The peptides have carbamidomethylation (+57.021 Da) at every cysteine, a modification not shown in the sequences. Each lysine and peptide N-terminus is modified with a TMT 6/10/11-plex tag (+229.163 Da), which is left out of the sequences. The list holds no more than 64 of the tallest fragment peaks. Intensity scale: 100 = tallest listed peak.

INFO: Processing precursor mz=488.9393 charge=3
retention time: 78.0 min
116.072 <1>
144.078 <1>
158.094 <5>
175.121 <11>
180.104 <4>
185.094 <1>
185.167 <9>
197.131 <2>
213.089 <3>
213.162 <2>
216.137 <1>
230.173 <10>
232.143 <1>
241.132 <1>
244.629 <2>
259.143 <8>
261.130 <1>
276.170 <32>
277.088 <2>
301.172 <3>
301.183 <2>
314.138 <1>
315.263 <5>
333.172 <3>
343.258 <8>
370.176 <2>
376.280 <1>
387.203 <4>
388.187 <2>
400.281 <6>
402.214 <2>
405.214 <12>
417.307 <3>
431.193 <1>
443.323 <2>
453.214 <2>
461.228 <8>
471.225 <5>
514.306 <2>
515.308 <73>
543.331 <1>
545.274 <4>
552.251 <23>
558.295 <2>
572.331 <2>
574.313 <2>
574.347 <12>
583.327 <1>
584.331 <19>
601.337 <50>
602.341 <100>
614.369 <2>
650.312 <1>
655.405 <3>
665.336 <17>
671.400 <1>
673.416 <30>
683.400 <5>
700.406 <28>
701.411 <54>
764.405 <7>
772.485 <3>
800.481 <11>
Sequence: IGDSVVIM[+15.9949]ETR
Chance of being right: 99%
Next best: none
Modifications: oxidation on M8
Chemical formula: C59[13C]4H110N15[15N]O21S
Mass error: +7.1 ppm
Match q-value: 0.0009
Protein: Small ribosomal subunit protein uS17 (rpsQ, B8G1X5)
Location: 56-66
Stretches of unproven order: none
Ions assigned:
175.121  y1
276.170  y2
405.214  y3
552.251  y4
665.336  y5
333.172  y5(2+)
764.405  y6
343.258  b1
400.281  b2
515.308  b3
602.341  b4
701.411  b5
800.481  b6
158.094  y1-17
259.143  y2-17
387.203  y3-18
388.187  y3-17
601.337  y5-64
301.172  y5-64(2+)
700.406  y6-64
584.331  b4-18
683.400  b5-18
315.263  a1
574.347  a4
673.416  a5
772.485  a6
185.167  int VI-28
213.162  int VI
261.130  int IM[+15.9949]
277.088  int M[+15.9949]E
230.173  tag ion

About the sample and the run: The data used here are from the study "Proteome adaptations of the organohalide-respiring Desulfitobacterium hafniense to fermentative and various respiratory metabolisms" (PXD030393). The biological material was derived from Desulfitobacterium hafniense DCB-2. Sample conditions: strain: DCB-2; material: cells; extract: OFF-Gel peptide fraction; fraction: 01. Cleaved with trypsin. The fragmentation method was HCD, and the measurements were made on Orbitrap Fusion Lumos.